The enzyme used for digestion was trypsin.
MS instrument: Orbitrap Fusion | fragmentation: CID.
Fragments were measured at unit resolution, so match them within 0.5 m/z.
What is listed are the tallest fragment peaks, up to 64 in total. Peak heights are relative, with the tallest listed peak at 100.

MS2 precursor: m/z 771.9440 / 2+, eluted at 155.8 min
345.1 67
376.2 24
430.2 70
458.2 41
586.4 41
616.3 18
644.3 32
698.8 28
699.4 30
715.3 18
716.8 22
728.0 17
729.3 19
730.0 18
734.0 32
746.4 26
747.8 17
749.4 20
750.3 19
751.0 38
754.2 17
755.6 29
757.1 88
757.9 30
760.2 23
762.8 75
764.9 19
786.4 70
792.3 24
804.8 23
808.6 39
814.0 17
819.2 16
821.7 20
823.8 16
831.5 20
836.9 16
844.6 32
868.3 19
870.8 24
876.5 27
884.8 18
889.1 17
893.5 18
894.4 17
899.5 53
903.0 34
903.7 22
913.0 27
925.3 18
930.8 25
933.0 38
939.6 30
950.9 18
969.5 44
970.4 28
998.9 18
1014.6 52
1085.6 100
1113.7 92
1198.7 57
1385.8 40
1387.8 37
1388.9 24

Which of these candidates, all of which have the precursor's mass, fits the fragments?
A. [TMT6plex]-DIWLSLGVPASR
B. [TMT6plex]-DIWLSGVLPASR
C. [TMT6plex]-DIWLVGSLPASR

A, that is, [TMT6plex]-DIWLSLGVPASR.

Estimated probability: 99%
Matched peaks:
586.4 y6
699.4 y7
786.4 y8
899.5 y9
1085.6 y10
1198.7 y11
345.1 b1
458.2 b2
644.3 b3
844.6 b5
1014.6 b7
1113.7 b8
939.6 b6-H2O
616.3 a3
729.3 a4
430.2 y4 or a2
762.8 prec-H2O++